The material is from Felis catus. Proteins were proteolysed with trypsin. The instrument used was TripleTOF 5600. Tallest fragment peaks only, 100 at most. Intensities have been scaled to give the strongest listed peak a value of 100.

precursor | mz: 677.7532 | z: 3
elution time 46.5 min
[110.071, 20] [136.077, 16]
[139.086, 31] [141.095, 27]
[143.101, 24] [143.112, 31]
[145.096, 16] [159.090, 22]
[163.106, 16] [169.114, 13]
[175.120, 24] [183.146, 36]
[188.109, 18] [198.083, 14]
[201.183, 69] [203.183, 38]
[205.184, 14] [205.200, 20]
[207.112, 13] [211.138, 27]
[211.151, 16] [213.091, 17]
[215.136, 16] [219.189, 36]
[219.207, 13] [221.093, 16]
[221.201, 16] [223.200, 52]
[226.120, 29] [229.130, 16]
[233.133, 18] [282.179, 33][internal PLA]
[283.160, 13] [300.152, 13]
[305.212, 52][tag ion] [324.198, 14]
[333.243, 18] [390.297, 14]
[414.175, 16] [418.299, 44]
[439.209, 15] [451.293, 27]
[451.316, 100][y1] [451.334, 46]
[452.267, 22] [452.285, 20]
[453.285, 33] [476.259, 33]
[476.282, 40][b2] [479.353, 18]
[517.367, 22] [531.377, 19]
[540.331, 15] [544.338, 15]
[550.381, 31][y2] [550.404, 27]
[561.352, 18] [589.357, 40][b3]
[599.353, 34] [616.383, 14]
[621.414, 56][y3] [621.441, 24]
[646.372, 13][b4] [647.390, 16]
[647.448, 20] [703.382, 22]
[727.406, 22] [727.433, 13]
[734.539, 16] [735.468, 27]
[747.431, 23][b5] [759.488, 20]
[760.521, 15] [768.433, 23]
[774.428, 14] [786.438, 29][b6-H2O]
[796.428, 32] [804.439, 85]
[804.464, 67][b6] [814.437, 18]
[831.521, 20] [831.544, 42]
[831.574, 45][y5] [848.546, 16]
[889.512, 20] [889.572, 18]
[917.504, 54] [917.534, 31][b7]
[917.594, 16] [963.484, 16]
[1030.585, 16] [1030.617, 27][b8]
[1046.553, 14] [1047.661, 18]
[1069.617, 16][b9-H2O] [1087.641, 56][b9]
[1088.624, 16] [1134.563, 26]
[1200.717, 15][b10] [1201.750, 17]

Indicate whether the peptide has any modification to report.
Yes. Mods: an iTRAQ 8-plex tag on the N-terminus and an iTRAQ 8-plex tag on K15.

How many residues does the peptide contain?
Number of residues: 15.

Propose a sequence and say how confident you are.
[+304.2054]-GNIGTGLLGLPLAVK[+304.2054] (prob. 0.90)

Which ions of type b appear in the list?
b2, b3, b4, b5, b6, b7, b8, b9 and b10.

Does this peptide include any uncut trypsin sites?
Zero.

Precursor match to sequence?
Calculated m/z 677.7644 implies an error of -16.5 ppm.

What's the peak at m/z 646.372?
The ion b4 accounts for m/z 646.372: the first 4 residues (GNIG), charge 1+.